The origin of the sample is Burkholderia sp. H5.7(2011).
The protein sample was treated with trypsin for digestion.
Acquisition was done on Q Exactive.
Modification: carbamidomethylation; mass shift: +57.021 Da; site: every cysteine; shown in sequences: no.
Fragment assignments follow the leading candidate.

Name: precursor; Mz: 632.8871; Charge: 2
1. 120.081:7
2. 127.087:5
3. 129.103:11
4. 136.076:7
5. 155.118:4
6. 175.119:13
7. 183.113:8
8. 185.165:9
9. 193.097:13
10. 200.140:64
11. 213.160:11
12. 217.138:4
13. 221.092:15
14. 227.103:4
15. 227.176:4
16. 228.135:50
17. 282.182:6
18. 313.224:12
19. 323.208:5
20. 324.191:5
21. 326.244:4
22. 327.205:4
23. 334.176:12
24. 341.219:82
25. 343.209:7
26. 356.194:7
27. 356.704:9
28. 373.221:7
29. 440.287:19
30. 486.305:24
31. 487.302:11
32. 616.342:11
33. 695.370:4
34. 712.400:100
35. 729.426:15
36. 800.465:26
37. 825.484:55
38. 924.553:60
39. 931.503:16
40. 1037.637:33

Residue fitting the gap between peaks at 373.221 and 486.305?
It works out to 113.084, which fits leucine or isoleucine (L/I) (residue mass 113.084).

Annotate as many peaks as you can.
175.119 → y1
373.221 → y3
486.305 → y4
712.400 → y6
356.704 → y6^2
825.484 → y7
924.553 → y8
1037.637 → y9
228.135 → b2
341.219 → b3
440.287 → b4
356.194 → y3-NH3
695.370 → y6-NH3
323.208 → b3-H2O
324.191 → b3-NH3
200.140 → a2
313.224 → a3
185.165 → internal LV-CO
213.160 → internal LV
227.103 → internal PE
227.176 → internal LL
326.244 → internal LLV

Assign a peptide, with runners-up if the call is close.
NLLVIPELPTR, probability 99%